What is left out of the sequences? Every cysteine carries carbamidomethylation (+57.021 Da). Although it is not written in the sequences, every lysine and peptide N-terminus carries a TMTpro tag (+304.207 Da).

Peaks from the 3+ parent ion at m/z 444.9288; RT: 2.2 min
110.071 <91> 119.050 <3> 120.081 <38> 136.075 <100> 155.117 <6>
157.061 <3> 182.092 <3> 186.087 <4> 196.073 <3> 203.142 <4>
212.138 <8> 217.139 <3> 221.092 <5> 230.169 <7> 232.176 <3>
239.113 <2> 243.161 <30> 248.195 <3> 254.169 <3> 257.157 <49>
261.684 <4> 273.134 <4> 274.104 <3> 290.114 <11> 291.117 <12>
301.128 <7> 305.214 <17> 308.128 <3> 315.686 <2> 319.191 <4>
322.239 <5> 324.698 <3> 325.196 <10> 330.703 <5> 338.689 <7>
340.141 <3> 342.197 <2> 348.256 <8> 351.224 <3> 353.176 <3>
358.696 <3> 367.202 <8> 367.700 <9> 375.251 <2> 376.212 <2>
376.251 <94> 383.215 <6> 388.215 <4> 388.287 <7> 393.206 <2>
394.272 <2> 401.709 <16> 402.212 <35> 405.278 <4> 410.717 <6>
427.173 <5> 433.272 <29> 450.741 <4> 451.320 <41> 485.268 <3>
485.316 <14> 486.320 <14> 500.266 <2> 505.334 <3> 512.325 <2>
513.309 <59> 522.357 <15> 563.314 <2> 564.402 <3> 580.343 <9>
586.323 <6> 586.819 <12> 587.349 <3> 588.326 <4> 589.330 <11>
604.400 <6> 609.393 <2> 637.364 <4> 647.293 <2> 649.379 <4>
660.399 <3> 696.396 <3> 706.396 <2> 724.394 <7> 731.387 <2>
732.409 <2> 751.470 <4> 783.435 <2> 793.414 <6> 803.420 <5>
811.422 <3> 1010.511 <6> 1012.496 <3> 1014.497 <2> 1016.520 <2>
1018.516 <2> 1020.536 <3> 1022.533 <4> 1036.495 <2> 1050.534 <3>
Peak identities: y(1)+ (451.32) | y(2)+ (522.36) | y(2)++ (261.68) | y(3)+ (609.39) | b(1)+ (433.27) | b(2)+ (580.34) | b(3)+ (637.36) | b(4)+ (724.39) | b(5)+ (811.42) | y(2)-NH3+ (505.33) | b(2)-NH3+ (563.31) | b(5)-H2O+ (793.41) | a(1)+ (405.28) | a(4)+ (696.40) | a(5)+ (783.44) | F immonium (120.08) | tag ion (305.21)
Best hit: QFGSSAK
Estimated confidence: 99%
Lower-ranked matches: none close
Chemical formula: C47[13C]14H99N11[15N]4O17 | Calculated monoisotopic mass: 1331.7694 Da | Mass error: -3.7 ppm | Intensity explained: 19% | Bond coverage: 6 of 6 | Precursor neutral mass: 1331.765 Da

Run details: The sample is from Homo sapiens. Sample details: run type: fraction series; material: spinal cord tissue; extract: high-pH reversed-phase peptide fraction; fraction: 05. Protein cleavage by trypsin. Fragment spectra were generated by HCD and measured on Orbitrap Astral.